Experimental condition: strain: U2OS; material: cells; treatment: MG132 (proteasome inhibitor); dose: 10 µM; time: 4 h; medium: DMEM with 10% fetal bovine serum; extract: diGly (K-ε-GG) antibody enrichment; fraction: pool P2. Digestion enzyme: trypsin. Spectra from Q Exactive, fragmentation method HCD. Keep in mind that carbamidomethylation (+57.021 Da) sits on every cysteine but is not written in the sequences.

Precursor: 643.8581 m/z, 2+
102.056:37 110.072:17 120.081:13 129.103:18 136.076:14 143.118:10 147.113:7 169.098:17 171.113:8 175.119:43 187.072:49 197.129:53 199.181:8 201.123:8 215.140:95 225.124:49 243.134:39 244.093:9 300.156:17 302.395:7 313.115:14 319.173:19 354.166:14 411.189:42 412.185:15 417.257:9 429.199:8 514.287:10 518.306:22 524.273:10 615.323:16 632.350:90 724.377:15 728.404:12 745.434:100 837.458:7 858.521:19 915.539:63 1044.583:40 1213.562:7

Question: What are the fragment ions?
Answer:
| m/z | ion |
|---|---|
| 175.119 | y1 +R |
| 417.257 | y2 +K[GG] |
| 518.306 | y3 +T |
| 632.350 | y4 +N |
| 745.434 | y5 +I |
| 858.521 | y6 +L |
| 915.539 | y7 +G |
| 1044.583 | y8 +E |
| 243.134 | b2 +EL |
| 429.199 | b4 +EG |
| 615.323 | y4-NH3 |
| 728.404 | y5-NH3 |
| 225.124 | b2-H2O |
| 354.166 | b3-H2O |
| 411.189 | b4-H2O |
| 524.273 | b5-H2O |
| 102.056 | a1 |
| 215.140 | a2 |
| 143.118 | internal GL-CO |
| 171.113 | internal GL |
| 187.072 | internal EG |
| 300.156 | internal LEG |

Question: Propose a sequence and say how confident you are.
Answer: {"ELEGLINTK[GG]R": "99%"}

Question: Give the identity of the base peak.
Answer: At m/z 745.434 the ion is y5, which denotes the last 5 residues (INTKR), charge 1+.

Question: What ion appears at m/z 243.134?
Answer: The signal at m/z 243.134 corresponds to b2, namely the first 2 residues (EL), charge 1+.